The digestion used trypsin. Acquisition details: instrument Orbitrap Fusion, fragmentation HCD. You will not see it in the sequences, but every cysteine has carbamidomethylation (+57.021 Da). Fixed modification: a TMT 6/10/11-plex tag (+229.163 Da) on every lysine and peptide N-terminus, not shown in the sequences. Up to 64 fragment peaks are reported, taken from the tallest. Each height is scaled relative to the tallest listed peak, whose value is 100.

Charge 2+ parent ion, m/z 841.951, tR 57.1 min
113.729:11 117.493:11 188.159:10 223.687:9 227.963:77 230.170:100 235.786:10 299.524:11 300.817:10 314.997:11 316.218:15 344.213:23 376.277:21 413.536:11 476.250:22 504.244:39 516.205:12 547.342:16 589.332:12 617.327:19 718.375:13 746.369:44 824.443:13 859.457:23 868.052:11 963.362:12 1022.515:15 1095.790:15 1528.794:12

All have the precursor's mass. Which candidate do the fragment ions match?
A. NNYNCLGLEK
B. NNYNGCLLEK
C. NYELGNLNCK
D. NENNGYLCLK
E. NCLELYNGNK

The peptide is NCLELYNGNK (E).

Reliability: 99%
Fragment matches: 230.170: cleaved tag; 316.218: a_1; 344.213: b_1; 376.277: y_1; 476.250: a_2; 504.244: b_2; 547.342: y_3; 589.332: a_3; 617.327: b_3; 718.375: a_4; 746.369: b_4; 824.443: y_5; 859.457: b_5; 1022.515: b_6